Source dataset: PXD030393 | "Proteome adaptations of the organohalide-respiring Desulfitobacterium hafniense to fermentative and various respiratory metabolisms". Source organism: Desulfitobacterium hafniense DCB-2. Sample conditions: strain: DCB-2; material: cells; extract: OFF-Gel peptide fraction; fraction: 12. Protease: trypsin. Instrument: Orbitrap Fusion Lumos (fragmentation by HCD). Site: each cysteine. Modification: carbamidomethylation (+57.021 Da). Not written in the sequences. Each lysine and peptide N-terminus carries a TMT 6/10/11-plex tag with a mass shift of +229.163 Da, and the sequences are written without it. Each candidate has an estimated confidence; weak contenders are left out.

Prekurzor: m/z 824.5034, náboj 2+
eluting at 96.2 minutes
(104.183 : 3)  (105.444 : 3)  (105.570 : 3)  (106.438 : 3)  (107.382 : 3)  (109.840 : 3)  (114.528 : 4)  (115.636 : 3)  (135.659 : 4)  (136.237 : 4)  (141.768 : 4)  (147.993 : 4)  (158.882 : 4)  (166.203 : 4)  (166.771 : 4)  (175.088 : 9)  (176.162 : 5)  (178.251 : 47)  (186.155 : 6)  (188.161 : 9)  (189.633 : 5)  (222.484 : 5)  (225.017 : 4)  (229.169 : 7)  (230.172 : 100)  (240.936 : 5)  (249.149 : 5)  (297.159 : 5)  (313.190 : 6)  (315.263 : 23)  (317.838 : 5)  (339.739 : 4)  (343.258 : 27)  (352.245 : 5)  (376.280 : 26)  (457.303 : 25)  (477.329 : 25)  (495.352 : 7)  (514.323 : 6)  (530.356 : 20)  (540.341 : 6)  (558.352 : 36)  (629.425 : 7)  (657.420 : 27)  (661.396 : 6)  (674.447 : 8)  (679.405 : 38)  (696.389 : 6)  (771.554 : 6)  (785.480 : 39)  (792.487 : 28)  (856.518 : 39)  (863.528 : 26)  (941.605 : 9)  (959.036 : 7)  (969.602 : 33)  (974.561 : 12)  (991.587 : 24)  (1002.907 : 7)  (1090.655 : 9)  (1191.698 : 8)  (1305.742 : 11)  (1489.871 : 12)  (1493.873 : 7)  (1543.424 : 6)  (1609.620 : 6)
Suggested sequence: INTVQALW[Oxidation]TK, high
PTMs: oxidation on W8; Formula: C70[13C]8H128N16[15N]2O20; Precursor mass error: +9.8 ppm; Share of listed intensity explained: 70%; Backbone bonds with an ion: 9 of 9; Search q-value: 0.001; From protein: Chaperone protein HtpG (htpG, Q24VT7); Protein positions: 215-224; Organism: Desulfitobacterium hafniense; Order not fixed by the main ion series: none
Ions assigned: y1 at 376.28 | y2 at 477.33 | y3 at 679.41 | y4 at 792.49 | y5 at 863.53 | y6 at 991.59 | y7 at 1090.66 | y8 at 1191.70 | y9 at 1305.74 | b1 at 343.26 | b2 at 457.30 | b3 at 558.35 | b4 at 657.42 | b5 at 785.48 | b6 at 856.52 | b7 at 969.60 | y3-18 at 661.40 | y6-17 at 974.56 | b3-18 at 540.34 | a1 at 315.26 | a3 at 530.36 | a4 at 629.43 | a7 at 941.61 | internal-QAL at 313.19 | tag ion at 230.17